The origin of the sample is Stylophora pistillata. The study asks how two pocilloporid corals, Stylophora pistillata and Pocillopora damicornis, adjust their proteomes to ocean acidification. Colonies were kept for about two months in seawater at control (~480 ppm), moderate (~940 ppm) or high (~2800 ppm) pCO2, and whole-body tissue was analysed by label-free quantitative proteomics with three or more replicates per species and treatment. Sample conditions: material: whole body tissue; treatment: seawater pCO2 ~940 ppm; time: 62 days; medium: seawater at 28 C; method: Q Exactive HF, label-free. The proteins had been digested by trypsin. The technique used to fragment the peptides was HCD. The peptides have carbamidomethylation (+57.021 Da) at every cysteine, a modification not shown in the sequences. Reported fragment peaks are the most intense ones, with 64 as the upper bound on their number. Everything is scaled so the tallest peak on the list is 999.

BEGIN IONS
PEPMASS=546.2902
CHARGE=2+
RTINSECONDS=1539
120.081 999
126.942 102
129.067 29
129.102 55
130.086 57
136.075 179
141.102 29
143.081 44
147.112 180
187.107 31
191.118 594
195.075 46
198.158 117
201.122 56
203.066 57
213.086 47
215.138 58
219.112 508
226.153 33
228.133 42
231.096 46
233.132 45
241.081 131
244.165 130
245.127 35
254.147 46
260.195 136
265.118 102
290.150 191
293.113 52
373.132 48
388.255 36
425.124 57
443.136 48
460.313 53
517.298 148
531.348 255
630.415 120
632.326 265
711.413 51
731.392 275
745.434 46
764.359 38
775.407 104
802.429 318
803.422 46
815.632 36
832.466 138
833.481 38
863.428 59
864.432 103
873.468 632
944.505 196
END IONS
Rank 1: FAAAVDEQLK
Confidence: 99%
Modifications: none
Chemical formula: C49H78N12O16
Calculated monoisotopic mass: 1090.5659 Da
Precursor mass error: -0.0 ppm
Matched intensity: 64%
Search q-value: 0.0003
Protein match: Succinate-semialdehyde dehydrogenase, mitochondrial (Aldh5a1, A0A2B4RKS5)
Organism: Stylophora pistillata
Stretches of unproven order: none
Explained peaks: 120.081: immonium F; 129.102: y1-H2O; 130.086: y1-NH3; 143.081: int. AA; 147.112: y1; 191.118: a2; 219.112: b2; 260.195: y2; 290.150: b3; 388.255: y3; 517.298: y4; 632.326: y5; 731.392: y6; 802.429: y7; 873.468: y8; 944.505: y9